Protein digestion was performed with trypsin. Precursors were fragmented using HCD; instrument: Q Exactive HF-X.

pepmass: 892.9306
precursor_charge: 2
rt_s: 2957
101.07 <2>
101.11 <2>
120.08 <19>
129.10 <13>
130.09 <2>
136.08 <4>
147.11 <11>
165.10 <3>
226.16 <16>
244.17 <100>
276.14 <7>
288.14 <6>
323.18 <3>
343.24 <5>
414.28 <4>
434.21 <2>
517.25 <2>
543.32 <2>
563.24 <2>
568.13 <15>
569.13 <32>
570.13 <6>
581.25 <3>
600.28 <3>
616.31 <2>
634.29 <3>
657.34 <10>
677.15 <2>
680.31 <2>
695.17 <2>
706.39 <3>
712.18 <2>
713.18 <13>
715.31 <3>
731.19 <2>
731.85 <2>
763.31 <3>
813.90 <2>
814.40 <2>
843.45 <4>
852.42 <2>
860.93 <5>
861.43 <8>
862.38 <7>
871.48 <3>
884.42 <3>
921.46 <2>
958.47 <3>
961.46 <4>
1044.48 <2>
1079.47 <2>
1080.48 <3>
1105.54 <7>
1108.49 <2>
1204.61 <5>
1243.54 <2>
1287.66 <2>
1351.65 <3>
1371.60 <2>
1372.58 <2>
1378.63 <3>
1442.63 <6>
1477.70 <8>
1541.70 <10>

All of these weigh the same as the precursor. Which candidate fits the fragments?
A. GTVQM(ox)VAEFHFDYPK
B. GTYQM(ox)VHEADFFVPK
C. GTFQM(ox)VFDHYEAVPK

Select C (GTFQM(ox)VFDHYEAVPK).

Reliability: 0.99
Explained peaks:
ion	m/z
y2+	244.17
F immonium	120.08
y2-H2O+	226.16
y1-H2O+	129.10
y1+	147.11
b13+	1541.70
prec-CH4SO++ iso1	861.43
b13-CH4SO+	1477.70
y9+	1105.54
FQ internal	276.14
b3-H2O+	288.14
b12+	1442.63
prec-CH4SO++	860.93
y3+	343.24
y10+	1204.61
y7+	843.45
y4+	414.28
Y immonium	136.08
y8+	958.47
b12-CH4SO+	1378.63
prec-NH3++	884.42
y11+	1351.65
b5+	581.25
y6+	706.39
b5-H2O+	563.24
y1-NH3+	130.09
y12-NH3++	731.85
y11-CH4SO+	1287.66
b11+	1371.60
K immonium	101.11
b4+	434.21
y13++ iso1	814.40
Q immonium	101.07
b6-CH4SO+	616.31
y13++	813.90
b9+	1079.47
b5-CH4SO+	517.25
y5+	543.32
b6+	680.31